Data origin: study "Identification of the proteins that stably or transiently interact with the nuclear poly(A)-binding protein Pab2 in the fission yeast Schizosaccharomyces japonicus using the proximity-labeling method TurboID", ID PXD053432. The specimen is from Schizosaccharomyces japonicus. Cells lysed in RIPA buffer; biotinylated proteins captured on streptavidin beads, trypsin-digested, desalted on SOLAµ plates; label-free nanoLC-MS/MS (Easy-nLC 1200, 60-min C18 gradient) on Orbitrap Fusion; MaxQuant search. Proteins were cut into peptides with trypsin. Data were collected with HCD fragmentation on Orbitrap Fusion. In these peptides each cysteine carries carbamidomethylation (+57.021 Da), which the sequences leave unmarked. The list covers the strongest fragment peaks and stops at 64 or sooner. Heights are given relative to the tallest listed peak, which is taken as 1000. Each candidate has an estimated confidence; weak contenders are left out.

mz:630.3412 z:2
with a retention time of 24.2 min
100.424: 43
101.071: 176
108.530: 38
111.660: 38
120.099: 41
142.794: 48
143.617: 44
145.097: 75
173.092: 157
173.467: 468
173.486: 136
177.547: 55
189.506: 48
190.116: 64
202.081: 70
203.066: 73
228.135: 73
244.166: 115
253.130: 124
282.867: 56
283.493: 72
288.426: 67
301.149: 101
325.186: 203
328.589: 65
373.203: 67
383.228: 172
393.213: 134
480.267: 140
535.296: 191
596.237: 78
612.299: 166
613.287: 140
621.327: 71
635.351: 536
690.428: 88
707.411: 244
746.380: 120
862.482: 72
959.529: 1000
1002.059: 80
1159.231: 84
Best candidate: TAQPVQPIATPH
Estimated confidence: 85%
Alternatives: none of these (15%)
Molecular formula: C56H90N16O17; Calculated mass: 1258.6670 Da; Matched intensity: 56%; Bonds covered: 5 of 11; Protein: Nucleoporin Nup60 (nup60, B6JYC3); Location: 575-586; Taxon: Schizosaccharomyces japonicus
Peak annotations:
101.071  imm Q
145.097  a2
173.092  b2
228.135  internal-VQ
253.130  y2
301.149  b3
325.186  internal-QPV
373.203  y7-H2O++
383.228  internal-PIAT
480.267  y9++
535.296  y10-H2O++
621.327  parent-H2O++
635.351  y6
746.380  y7-NH3
862.482  y8
959.529  y9